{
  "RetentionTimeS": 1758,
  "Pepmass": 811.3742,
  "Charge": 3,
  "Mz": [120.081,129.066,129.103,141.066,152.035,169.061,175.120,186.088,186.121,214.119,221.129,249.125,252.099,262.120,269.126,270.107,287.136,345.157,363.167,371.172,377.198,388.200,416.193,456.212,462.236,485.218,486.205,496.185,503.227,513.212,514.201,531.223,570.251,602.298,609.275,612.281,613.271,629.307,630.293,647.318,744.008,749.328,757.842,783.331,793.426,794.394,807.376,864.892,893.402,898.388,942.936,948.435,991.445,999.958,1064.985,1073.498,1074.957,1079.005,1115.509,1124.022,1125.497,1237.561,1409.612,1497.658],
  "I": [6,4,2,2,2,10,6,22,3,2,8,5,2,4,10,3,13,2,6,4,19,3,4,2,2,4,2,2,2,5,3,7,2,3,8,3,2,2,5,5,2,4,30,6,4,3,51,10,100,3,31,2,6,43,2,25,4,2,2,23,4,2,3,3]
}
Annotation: y1 +R (175.120); y3 +AM (377.198); y9++ (609.275); y12++ +PAE (757.842); y13++ +V (807.376); y14++ +D (864.892); y15++ +G (893.402); y16++ +V (942.936); y17++ +N (999.958); y18++ +F (1073.498); y19++ +T (1124.022); b2 +GQ (186.088); b3 +T (287.136); b6 +FNV (647.318); y12-NH3 (1497.658); y12-NH3++ (749.328); y17-NH3++ (991.445); y18-NH3++ (1064.985); y19-NH3++ (1115.509); b2-NH3 (169.061); b3-H2O (269.126); b3-NH3 (270.107); b4-H2O (416.193); b5-NH3 (531.223); b6-H2O (629.307); b6-NH3 (630.293); int NV (214.119); int TF-CO (221.129); int TF (249.125); int FN (262.120); int TFN-H2O (345.157); int TFN (363.167); int TFNV (462.236); imm(F) (120.081)
Candidate peptides:
1) GQTFNVGDVPAEYRDQYDAMR | 99%
Calculated monoisotopic mass: 2431.0863 Da; Matched intensity: 84%; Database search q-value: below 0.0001; Taxon: Nitratidesulfovibrio vulgaris; Residues the ladder does not order: G1-Q2, P10-E12, Y13-D18, A19-M20

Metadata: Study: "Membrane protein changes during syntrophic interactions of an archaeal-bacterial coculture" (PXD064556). Organisms in this study: Nitratidesulfovibrio vulgaris str. Hildenborough and Methanococcus maripaludis S2. Conditions of this sample: material: whole cells; medium: CCMA medium, anaerobic, 37 °C; time: stationary phase. Peptides were generated by digestion with trypsin. Note that the data were acquired on Orbitrap Exploris 480 with HCD fragmentation.